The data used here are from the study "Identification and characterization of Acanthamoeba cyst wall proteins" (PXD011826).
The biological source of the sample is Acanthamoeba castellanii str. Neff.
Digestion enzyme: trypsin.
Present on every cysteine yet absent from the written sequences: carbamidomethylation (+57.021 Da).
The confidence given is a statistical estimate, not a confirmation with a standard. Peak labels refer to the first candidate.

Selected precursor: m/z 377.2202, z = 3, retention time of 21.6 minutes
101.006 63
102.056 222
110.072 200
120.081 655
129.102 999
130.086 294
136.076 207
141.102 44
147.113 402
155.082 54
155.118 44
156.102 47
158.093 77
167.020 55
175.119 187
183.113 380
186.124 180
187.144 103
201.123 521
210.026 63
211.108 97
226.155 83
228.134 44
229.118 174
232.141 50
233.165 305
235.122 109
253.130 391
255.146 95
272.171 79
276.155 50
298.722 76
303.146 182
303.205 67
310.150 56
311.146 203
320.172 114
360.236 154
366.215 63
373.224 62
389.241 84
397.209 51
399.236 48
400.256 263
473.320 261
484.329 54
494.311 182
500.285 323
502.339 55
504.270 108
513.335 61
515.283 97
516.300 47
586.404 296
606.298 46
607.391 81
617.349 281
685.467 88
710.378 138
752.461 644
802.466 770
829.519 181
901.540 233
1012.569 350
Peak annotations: {"102.056": "E immonium", "129.102": "y1-H2O+", "130.086": "y1-NH3+", "147.113": "y1+", "201.123": "a2+", "211.108": "b2-H2O+", "229.118": "b2+", "276.155": "y2+", "373.224": "y6++", "389.241": "y3+", "504.270": "y4+", "617.349": "y5+", "802.466": "y7+", "901.540": "y8+", "1012.569": "y9-H2O+"}
Proposed sequence: VEVGKLDLEK
Confidence: 0.99
PTMs: none; Mass error: -0.2 ppm; Share of listed intensity explained: 39%; Bonds covered: 8 of 9; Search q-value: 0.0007; Species: Acanthamoeba castellanii; Residues the ladder does not order: V1-E2